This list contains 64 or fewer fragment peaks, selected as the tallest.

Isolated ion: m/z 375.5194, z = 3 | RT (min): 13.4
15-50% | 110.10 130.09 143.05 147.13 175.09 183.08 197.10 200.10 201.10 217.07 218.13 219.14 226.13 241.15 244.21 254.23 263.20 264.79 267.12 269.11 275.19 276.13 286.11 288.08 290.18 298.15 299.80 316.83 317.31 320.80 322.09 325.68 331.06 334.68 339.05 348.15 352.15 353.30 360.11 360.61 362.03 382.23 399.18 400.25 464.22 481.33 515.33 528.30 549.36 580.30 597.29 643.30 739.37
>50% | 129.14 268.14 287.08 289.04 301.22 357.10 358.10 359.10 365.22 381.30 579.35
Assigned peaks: y1 147.13, y2 218.13, y3 365.22, y4 464.22, y5 579.35, b2 286.11, b3 399.18, b5 2+ 331.06, y1-H2O 129.14, y3-NH3 348.15, b2-H2O 268.14, b4-H2O 528.30, b4-H2O 2+ 264.79, y2-H2O or b3 2+ 200.10, y5 iso1 580.30
Hits: {"ERLM[+15.9949]DVM[+15.9949]AK": "99%"}
Monoisotopic mass: 1123.5366 Da
Mass error: -0.2 ppm
Bond coverage: 7 of 8
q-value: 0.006
Protein: Splicing factor 3A subunit 3 (SF3A3, Q12874)
Residues: 16-24
Organism: Homo sapiens
Order not fixed by the main ion series: E1-R2

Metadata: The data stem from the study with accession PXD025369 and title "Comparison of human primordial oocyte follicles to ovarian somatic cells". Species: Homo sapiens. Proteins were cut into peptides with trypsin. Setup: Orbitrap Eclipse, HCD. Fragment tolerance: 0.5 m/z.